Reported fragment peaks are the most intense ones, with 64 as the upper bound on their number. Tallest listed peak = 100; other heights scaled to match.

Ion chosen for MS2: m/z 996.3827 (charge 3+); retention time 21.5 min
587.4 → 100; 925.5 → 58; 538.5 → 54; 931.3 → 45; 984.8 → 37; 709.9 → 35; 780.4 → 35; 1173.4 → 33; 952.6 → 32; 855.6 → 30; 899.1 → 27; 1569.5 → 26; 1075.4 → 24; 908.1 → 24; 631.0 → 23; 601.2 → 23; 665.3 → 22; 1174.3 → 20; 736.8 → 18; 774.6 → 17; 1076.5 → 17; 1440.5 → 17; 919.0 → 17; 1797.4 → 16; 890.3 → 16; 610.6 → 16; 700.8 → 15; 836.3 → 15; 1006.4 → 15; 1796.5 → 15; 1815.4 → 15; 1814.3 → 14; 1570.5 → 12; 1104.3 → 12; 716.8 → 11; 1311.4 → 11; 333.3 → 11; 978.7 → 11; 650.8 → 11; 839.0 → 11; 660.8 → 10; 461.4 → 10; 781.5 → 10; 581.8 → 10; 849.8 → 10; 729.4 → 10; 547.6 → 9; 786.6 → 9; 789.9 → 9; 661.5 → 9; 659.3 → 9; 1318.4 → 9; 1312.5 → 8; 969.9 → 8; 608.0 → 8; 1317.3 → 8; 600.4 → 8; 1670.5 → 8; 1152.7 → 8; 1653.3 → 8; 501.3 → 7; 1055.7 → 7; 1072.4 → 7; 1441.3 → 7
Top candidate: (+229.16)-LQEEGGGS(+79.97)DEEETGSPS(+79.97)EDGM(+15.99)QSAR, 0.80; else (+229.16)-LQEEGGGS(+79.97)DEEETGS(+79.97)PSEDGM(+15.99)QSAR, 0.20
Organism: Homo sapiens
Observed mass: 2986.126 Da
Peak labels (top candidate):
m/z 333.3: y3
m/z 461.4: y4
m/z 538.5: y10-H3PO4^2 or y9^2
m/z 581.8: y11-H3PO4^2
m/z 587.4: y10^2
m/z 600.4: b3
m/z 610.6: y12-H3PO4^2
m/z 631.0: y11^2
m/z 659.3: y12^2
m/z 660.8: y13-H3PO4^2
m/z 665.3: y6
m/z 700.8: y13-H2O^2
m/z 709.9: y13^2
m/z 729.4: b4
m/z 774.6: y14^2
m/z 780.4: y7
m/z 781.5: y7 M+1
m/z 789.9: y15-H3PO4^2
m/z 836.3: b13^2
m/z 839.0: y15^2
m/z 855.6: b14-H2O^2
m/z 899.1: b15-H2O^2
m/z 908.1: b15^2
m/z 1055.7: b18-H3PO4^2
m/z 1075.4: y10-H3PO4
m/z 1104.3: b18^2
m/z 1152.7: b19-H2O^2
m/z 1173.4: y10
m/z 1174.3: y10 M+1
m/z 1311.4: b10
m/z 1312.5: b10 M+1
m/z 1317.3: y12
m/z 1440.5: b11
m/z 1441.3: b11 M+1
m/z 1569.5: b12
m/z 1570.5: b12 M+1
m/z 1670.5: b13

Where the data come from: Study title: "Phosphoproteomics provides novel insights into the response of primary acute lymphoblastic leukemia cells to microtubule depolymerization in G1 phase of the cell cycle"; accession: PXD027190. The sample comes from Homo sapiens. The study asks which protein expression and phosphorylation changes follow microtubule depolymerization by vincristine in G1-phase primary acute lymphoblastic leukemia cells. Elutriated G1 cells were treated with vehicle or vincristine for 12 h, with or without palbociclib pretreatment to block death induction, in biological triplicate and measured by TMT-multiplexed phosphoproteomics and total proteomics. Experimental condition: strain: ALL-5 primary acute lymphoblastic leukemia cells; material: cells (G1 phase, elutriated); health: acute lymphoblastic leukemia; medium: Iscove's Modified Dulbecco's Medium with supplements; extract: phosphopeptide enriched (TiO2 and Fe-NTA). Protease: trypsin. The peptides were measured on Orbitrap Fusion Lumos. Fragment masses are of low resolution, good to about 0.5 m/z.